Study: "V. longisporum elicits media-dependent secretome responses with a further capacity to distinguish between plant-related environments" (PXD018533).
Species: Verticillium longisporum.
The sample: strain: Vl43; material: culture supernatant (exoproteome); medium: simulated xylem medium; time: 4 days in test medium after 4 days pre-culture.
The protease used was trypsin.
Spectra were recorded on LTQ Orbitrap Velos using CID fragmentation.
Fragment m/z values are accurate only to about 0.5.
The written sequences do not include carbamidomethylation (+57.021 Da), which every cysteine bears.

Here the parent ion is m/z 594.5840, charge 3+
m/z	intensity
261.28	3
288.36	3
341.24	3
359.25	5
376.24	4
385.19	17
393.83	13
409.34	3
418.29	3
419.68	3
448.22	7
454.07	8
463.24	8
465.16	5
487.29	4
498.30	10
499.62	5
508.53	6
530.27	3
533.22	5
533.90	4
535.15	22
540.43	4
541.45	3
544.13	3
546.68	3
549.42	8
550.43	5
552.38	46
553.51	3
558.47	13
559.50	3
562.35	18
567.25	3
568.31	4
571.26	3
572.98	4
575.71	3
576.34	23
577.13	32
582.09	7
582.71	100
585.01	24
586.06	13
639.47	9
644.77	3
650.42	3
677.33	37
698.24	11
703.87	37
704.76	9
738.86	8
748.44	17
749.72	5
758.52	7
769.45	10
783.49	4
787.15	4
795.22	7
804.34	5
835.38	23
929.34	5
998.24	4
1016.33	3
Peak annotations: 677.33: y5; 835.38: y7; 562.35: y4; 748.44: y6; 385.19: b7-18(2+); 698.24: b6-18; 769.45: b7-18; 498.30: y8(2+); 639.47: y11(2+); 448.22: y3; 804.34: b14(2+); 533.90: y9(2+); 783.49: y13(2+); 487.29: b4-18; 418.29: y7(2+); 288.36: y2
Putative peptide: ESCKPNACSADNCLR, 99%
Elemental formula: C67H112N24O27S3
Calculated mass: 1780.7291 Da
Matched intensity: 27%
Backbone bonds with an ion: 11 of 14
Measured neutral mass: 1780.730 Da